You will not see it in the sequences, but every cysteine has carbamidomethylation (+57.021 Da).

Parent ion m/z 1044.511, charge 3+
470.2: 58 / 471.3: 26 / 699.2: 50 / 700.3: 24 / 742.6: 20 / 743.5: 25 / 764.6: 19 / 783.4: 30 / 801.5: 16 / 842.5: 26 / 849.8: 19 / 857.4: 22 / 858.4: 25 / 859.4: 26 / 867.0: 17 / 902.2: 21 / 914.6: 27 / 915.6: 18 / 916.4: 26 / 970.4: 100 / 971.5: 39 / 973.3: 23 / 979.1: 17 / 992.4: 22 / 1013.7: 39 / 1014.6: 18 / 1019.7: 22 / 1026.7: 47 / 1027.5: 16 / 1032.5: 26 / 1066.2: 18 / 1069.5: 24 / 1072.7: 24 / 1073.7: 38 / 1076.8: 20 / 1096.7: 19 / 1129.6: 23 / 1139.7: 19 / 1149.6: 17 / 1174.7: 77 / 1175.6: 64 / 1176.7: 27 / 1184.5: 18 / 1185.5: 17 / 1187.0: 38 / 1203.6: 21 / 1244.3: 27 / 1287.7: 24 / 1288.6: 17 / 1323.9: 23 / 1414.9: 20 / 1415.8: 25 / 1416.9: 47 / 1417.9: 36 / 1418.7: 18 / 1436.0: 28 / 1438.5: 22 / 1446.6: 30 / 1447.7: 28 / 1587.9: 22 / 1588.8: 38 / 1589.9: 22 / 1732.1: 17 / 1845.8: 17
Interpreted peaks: y10+ 970.4 | y12+ 1174.7 | y12+ iso1 1175.6 | b4-NH3+ 470.2 | y10+ iso1 971.5 | y18++ 916.4 | y14+ 1415.8 | b17++ or b8-NH3+ 858.4 | y13+ 1287.7 | y16+ 1587.9 | b8-H2O+ 857.4 | y13+ iso1 1288.6 | b19++ 979.1
Shortlist:
  QKVMSADDAAGLIKDGDQIGFGGFTGSGYPK isolated at M+1 (confidence 20%)
  QKVMSADDAAGLIKDGDQ[Deamidated]IGFGGFTGSGYPK (confidence 5%)
Precursor neutral mass: 3130.511 Da (M+1 peak)

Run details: The sample was taken from Cutibacterium granulosum DSM 20700. Protease: trypsin. The instrument was Orbitrap Fusion Lumos, and the fragmentation method was CID. Low-resolution MS/MS; allow 0.5 m/z on fragment masses.